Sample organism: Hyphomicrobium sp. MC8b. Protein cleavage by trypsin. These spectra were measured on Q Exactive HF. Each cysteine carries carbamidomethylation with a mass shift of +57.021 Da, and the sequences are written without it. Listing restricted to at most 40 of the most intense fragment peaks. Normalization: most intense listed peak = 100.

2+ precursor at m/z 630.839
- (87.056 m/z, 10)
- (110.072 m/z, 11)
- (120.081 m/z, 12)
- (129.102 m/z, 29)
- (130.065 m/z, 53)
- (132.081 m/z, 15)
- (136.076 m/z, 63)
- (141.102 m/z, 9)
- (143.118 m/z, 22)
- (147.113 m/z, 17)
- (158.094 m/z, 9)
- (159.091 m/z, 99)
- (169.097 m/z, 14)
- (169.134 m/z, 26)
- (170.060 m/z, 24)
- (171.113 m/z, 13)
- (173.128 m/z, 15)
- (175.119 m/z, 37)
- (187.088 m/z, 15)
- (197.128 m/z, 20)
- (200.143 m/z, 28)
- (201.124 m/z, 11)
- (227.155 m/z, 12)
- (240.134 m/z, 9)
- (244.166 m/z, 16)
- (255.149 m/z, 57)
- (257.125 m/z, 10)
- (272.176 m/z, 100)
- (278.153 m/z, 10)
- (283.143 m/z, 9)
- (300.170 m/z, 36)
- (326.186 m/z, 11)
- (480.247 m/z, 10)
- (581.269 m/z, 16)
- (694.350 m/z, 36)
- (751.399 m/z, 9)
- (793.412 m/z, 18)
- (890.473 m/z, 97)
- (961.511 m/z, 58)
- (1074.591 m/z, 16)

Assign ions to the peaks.
175.119  y1
581.269  y4
694.350  y5
793.412  y6
890.473  y7
961.511  y8
1074.591  y9
300.170  b2
158.094  y1-NH3
272.176  a2
141.102  AP-CO internal
169.097  AP internal
169.134  PV-CO internal
197.128  PV internal
87.056  immonium N
136.076  immonium Y
159.091  immonium W

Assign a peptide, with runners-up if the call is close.
  WLAPVLNYER: secure

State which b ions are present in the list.
b2.